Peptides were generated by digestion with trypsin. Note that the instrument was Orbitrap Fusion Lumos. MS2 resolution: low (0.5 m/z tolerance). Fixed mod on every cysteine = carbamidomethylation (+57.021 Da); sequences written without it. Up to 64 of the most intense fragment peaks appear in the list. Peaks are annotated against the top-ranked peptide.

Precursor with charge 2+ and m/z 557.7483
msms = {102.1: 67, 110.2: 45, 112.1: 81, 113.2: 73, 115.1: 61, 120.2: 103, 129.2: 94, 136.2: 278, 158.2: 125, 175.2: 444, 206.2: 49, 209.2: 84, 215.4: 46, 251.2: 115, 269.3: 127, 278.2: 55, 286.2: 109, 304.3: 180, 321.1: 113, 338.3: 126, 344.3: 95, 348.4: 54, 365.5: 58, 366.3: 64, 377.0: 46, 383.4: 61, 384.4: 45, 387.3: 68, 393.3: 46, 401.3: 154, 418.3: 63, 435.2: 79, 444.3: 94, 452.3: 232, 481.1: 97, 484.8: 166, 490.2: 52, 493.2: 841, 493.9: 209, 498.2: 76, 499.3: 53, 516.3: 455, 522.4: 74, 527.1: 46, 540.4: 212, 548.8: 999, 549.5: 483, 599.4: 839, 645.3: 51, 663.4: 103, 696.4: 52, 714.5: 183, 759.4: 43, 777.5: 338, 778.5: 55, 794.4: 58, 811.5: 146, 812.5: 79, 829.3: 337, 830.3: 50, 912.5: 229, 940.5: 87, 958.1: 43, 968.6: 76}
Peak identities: 175.2: y(1) | 338.3: y(2) | 452.3: y(3) | 599.4: y(4) | 714.5: y(5) | 829.3: y(6) | 493.2: y(7)++ | 286.2: b(2) | 401.3: b(3) | 516.3: b(4) | 663.4: b(5) | 777.5: b(6) | 940.5: b(7) | 158.2: y(1)-NH3 | 321.1: y(2)-NH3 | 435.2: y(3)-NH3 | 696.4: y(5)-H2O | 811.5: y(6)-H2O | 968.6: y(7)-NH3 | 269.3: b(2)-NH3 | 383.4: b(3)-H2O | 498.2: b(4)-H2O | 645.3: b(5)-H2O | 759.4: b(6)-H2O | 102.1: a(1) | 548.8: parent-H2O++ | 120.2: immonium F | 136.2: immonium Y | 778.5: b(6) isotope | 830.3: y(6) isotope
Shortlist:
1. ERDDFNYR, 0.99
Theoretical neutral mass: 1113.4839 Da | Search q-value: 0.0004 | Neutral mass: 1113.482 Da | Residues whose order the peaks leave open: none